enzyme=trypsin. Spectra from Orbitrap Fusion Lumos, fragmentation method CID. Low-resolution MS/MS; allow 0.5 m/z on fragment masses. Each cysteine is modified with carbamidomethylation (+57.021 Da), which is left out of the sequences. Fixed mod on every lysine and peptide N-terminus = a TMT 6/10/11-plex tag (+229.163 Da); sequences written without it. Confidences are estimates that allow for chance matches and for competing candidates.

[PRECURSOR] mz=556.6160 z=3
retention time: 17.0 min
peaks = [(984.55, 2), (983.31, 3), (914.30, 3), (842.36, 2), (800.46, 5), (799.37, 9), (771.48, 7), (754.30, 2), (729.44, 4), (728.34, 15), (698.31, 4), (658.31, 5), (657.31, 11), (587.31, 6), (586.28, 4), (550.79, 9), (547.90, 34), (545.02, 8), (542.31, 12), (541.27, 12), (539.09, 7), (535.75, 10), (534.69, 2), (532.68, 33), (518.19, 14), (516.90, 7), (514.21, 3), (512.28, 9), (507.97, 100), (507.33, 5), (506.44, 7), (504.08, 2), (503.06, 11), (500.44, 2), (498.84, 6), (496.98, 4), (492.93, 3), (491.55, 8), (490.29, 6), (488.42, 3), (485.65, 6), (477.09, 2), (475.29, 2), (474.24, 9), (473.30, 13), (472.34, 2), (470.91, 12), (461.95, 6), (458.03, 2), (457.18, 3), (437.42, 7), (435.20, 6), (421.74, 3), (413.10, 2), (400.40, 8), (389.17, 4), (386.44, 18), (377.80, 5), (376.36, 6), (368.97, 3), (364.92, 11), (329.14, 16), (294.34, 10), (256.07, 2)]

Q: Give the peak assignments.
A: 294.34 (y3++), 329.14 (b5++ or y4-H3PO4++), 364.92 (b6++), 376.36 (y1), 386.44 (y5-H3PO4++), 421.74 (y6-H3PO4++), 470.91 (y6++), 473.30 (y2-NH3), 490.29 (y2), 532.68 (b9-H2O++ or y8-H2O++), 541.27 (b9++ or b10-H3PO4++), 550.79 (p-H2O+++), 586.28 (b4), 587.31 (y3), 657.31 (b5), 658.31 (b5 iso1), 728.34 (b6), 729.44 (b6 iso1), 754.30 (y4), 799.37 (b7), 800.46 (b7 iso1), 842.36 (y6-H3PO4), 914.30 (b8)

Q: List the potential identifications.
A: DVAAAAADS[Phospho]PNK (high)